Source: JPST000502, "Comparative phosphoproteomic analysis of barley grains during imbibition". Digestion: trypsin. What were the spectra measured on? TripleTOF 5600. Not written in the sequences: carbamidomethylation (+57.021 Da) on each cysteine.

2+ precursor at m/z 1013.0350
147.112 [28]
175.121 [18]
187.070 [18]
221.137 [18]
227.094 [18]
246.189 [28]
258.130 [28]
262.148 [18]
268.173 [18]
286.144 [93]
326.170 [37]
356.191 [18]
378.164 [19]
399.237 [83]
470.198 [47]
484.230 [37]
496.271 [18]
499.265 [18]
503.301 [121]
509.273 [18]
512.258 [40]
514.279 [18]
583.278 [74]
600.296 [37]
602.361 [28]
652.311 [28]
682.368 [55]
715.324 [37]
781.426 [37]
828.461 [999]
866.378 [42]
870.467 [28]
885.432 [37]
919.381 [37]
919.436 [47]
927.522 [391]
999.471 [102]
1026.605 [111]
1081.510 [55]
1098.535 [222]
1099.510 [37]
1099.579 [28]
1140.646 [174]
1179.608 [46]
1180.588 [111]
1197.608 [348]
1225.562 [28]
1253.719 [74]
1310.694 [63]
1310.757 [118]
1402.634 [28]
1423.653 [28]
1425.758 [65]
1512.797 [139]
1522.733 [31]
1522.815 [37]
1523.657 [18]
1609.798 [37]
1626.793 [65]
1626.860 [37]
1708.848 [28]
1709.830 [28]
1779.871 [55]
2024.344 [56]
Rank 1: DAVINSDGLNVVPEVWAVK, 0.99
PTMs: none
Molecular formula: C91H145N23O29
Calculated monoisotopic mass: 2024.0579 Da
Precursor error: -1.2 ppm
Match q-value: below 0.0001
Residues the ladder does not order: D1-A2, P13-E14
Ions assigned: y1 147.112, b2 187.070, b3 286.144, internal VPE 326.170, y4 503.301, b6-NH3 583.278, b6 600.296, y5 602.361, b7 715.324, y7 828.461, y16^2+ 870.467, b9 885.432, y8 927.522, b10 999.471, y9 1026.605, b11-NH3 1081.510, b11 1098.535, y10 1140.646, b12-H2O 1179.608, b12-NH3 1180.588, b12 1197.608, y11 1253.719, y12 1310.757, y13 1425.758, y14 1512.797, y15-NH3 1609.798, y15 1626.860, b16 1708.848, b17 1779.871